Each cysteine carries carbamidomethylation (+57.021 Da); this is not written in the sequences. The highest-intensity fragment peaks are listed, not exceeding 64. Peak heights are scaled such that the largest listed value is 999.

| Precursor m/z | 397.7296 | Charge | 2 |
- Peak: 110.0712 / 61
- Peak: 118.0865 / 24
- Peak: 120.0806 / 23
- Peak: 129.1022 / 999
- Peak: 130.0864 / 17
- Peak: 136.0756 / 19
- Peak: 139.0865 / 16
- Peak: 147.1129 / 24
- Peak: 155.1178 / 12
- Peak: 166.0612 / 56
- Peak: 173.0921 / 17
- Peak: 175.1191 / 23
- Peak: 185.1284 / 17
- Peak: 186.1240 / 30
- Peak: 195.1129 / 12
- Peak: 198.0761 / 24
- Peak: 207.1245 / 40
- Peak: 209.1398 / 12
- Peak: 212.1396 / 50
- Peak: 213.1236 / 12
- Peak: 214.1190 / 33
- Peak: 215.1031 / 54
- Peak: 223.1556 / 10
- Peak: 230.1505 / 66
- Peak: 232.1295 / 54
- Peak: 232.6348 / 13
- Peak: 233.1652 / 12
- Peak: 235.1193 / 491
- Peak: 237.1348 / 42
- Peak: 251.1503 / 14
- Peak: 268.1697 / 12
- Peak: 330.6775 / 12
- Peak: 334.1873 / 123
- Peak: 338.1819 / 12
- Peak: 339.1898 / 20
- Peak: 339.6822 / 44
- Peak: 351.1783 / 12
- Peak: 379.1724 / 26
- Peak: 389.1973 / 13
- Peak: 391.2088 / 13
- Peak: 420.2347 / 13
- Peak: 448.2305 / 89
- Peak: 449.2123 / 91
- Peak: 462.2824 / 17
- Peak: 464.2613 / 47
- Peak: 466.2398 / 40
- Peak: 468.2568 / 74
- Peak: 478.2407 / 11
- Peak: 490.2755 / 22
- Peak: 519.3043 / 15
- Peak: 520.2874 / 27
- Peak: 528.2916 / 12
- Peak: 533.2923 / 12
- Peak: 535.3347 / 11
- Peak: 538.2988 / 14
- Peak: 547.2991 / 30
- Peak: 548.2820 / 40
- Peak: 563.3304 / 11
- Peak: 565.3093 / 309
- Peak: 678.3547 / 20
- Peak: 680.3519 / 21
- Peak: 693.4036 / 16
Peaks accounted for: 118.0865 [y1 +V], 232.1295 [y2 +N], 468.2568 [y4 +HV], 565.3093 [y5 +P], 693.4036 [y6 +K], 230.1505 [b2 +TK], 464.2613 [b4 +PH], 232.6348 [b4++], 563.3304 [b5 +V], 339.1898 [b6++ +N], 214.1190 [y2-H2O], 215.1031 [y2-NH3], 548.2820 [y5-NH3], 212.1396 [b2-H2O], 213.1236 [b2-NH3], 330.6775 [b6-NH3++], 535.3347 [a5], 334.1873 [int PHV], 351.1783 [int HVN], 448.2305 [int PHVN], 462.2824 [int KPHV], 110.0712 [imm H]
Interpretation: TKPHVNV 99%
Precursor mass error: +0.0 ppm; Explained intensity: 33%; Cleavages seen: 6 of 6; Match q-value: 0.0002; Neutral mass: 793.445 Da; Order not fixed by the main ion series: none

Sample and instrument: Digestion enzyme: trypsin. Which instrument and fragmentation? Orbitrap Exploris 480 and HCD.